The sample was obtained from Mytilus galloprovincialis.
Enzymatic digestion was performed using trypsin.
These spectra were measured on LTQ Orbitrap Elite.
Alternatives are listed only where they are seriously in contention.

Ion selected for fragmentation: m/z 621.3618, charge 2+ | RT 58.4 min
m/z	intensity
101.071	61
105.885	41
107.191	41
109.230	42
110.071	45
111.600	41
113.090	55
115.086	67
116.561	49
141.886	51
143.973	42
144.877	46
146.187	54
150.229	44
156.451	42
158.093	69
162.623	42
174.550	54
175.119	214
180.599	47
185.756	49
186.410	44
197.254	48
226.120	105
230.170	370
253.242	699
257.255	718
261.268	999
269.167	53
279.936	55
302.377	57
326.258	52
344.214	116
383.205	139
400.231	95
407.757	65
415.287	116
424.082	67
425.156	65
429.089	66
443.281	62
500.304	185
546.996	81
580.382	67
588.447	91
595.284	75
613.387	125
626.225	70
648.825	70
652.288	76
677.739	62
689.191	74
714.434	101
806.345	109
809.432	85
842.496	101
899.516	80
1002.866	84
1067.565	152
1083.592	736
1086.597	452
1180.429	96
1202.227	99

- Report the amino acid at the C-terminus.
  R = arginine.

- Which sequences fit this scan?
  (tmt)-NVGITQPQR
Reliability: very strong
Alternatives: nothing close

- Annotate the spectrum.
  imm. Q = 101.071; y1-17 = 158.093; y1 = 175.119; intact tag = 230.170; b1 = 344.214; y3-17 = 383.205; y3 = 400.231; a2 = 415.287; b2 = 443.281; b3 = 500.304; b4 = 613.387; b5 = 714.434; b6 = 842.496

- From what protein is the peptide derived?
  Afadin (MGAL_10B075849, A0A8B6HJJ4), residues 643 to 651.

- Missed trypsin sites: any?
  Zero missed sites.

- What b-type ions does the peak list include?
  b1, b2, b3, b4, b5 and b6.

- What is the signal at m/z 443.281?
  m/z 443.281 represents b2, namely the first 2 residues (NV), charge 1+.